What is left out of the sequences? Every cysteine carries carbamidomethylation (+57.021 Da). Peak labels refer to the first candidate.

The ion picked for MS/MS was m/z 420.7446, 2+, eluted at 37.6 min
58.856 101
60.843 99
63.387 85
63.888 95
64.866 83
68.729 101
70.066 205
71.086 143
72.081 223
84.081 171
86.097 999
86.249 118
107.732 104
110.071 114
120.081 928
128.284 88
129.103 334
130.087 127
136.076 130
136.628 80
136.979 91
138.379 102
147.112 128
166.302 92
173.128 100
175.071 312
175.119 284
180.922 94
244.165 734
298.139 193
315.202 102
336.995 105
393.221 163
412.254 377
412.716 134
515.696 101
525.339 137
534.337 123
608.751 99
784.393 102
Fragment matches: [(147.112, "y1"), (244.165, "y2"), (315.202, "y3"), (412.254, "y4"), (525.339, "y5"), (129.103, "y1-H2O"), (130.087, "y1-NH3"), (298.139, "b3-H2O"), (175.071, "a2"), (70.066, "imm(P)"), (84.081, "imm(K-NH3)"), (86.097, "imm(L/I)")]
Hits:
1. DSLLPAPK	99%
PTMs: none; Elemental formula: C38H65N9O12; Monoisotopic mass: 839.4753 Da; Precursor error: -0.7 ppm; Matched intensity: 48%; Cleavages seen: 5 of 7; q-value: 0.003; From protein: UTP--glucose-1-phosphate uridylyltransferase (ASPBRDRAFT_59659, A0A1L9U4G0); Neutral mass: 839.475 Da

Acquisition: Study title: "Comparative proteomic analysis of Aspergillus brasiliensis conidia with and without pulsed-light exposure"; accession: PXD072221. Species: Aspergillus brasiliensis CBS 101740. Sample conditions: strain: CBS 101740; material: conidia; treatment: pulsed light; dose: 1.24 J/cm2. Enzymatic digestion was performed using trypsin. Instrument of acquisition: Q Exactive HF.